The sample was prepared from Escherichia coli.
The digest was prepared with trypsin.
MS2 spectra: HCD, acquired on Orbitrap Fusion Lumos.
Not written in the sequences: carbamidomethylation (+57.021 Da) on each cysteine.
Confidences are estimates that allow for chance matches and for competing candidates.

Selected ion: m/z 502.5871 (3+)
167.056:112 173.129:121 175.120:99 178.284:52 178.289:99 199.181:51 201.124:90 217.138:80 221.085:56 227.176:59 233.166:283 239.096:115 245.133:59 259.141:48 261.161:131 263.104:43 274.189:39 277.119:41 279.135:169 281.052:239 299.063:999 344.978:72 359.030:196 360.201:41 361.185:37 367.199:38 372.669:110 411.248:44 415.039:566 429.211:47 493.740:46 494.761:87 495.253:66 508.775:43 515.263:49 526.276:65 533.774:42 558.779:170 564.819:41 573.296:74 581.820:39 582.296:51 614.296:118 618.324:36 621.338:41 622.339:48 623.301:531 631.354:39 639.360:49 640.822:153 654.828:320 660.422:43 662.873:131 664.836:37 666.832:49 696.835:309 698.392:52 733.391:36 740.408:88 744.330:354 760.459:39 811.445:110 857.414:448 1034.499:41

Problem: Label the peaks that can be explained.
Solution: {"175.120": "y1", "233.166": "a2", "261.161": "b2", "274.189": "y2", "411.248": "y3", "515.263": "y9^2", "526.276": "y4", "558.779": "y10^2", "614.296": "y11-H2O^2", "622.339": "y5-NH3", "623.301": "y11^2", "639.360": "y5", "664.836": "y12-CH4SO^2", "696.835": "y12^2", "740.408": "y6", "811.445": "y7"}

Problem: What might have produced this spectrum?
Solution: IFESAM[+15.9949]ATLDHVR
Conf.: 0.99
Close rivals: none close

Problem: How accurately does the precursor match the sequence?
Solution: Since the calculated m/z is 502.5854, the error works out to +3.4 ppm.

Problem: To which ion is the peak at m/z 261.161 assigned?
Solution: m/z 261.161 = b2; the first 2 residues (IF), charge 1+.

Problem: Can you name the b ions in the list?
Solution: b2.

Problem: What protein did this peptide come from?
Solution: HTH-type transcriptional regulator HexR (hexR, P46118), residues 98 to 110.